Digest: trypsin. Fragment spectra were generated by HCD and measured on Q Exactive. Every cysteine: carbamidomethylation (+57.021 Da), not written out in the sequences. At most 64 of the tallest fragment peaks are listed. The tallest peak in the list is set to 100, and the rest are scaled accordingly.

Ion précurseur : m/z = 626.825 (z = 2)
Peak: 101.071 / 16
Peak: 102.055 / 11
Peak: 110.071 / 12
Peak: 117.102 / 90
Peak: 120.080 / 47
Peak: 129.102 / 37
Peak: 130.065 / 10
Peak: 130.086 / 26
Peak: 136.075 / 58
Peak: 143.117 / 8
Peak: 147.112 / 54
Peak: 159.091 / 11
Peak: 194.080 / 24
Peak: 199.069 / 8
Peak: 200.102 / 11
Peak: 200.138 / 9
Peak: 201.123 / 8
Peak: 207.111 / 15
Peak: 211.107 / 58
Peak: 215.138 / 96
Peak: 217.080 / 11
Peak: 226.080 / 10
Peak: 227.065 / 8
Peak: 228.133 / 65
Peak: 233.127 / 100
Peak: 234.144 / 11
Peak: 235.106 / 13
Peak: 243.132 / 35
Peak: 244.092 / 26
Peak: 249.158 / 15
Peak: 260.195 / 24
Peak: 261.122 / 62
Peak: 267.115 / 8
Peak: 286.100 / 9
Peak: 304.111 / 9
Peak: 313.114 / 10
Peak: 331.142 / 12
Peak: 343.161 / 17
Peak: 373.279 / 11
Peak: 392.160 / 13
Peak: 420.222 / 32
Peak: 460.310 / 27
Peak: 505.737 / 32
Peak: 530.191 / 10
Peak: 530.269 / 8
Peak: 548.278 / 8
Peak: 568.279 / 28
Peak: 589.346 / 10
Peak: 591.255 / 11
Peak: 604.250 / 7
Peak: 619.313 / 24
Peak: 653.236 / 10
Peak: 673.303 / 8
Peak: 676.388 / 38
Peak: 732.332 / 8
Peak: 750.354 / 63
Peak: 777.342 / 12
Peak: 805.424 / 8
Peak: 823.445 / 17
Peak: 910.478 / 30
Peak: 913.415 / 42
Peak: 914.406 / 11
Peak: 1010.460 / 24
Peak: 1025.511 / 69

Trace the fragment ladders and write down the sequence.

Precursor m/z 626.825, charge 2+, neutral mass 1251.635 Da.

Starting from water plus a proton (19.018), the y series reads from the C-terminus:
y1 147.112: +128.094 = K
y2 260.195: +113.083 = L/I
y3 373.279: +113.084 = L/I
y4 460.310: +87.031 = S
y5 589.346: +129.036 = E
y6 676.388: +87.042 = S
y7 823.445: +147.057 = F
y8 910.478: +87.033 = S
y9 1025.511: +115.033 = D
The whole peptide (MH+) lies 227.13 above the last y ion, matching possibly A + R, or L/I + N, or Q + V (order not shown)

b ladder from the N-terminus, baseline proton = 1.007:
b2 228.133: +227.126 = possibly A + R, or L/I + N, or Q + V (order not shown)
b3 343.161: +115.028 = D

From these steps alone: [227.126]DSFSESLLK. Each L may be isoleucine.

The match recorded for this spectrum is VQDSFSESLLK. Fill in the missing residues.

VQ weighs 227.127, for the gap of 227.126.
The whole peptide comes to 1251.635 Da, against 1251.635 measured.

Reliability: high, 99%
Labelled peaks:
101.07,imm. Q
102.06,imm. E
120.08,imm. F
129.10,y1-H2O
130.09,y1-NH3
147.11,y1
200.14,a2
211.11,b2-NH3
228.13,b2
260.20,y2
286.10,internal SES-H2O
304.11,internal SES
343.16,b3
373.28,y3
460.31,y4
568.28,y10-H2O++
589.35,y5
676.39,y6
823.45,y7
910.48,y8
1025.51,y9
Likely also present: LEPYMAQWSK [z=2] - y2 234.14, b2 243.13, y3 420.22, y4 548.28, y5 619.31, y6 750.35, y7 913.42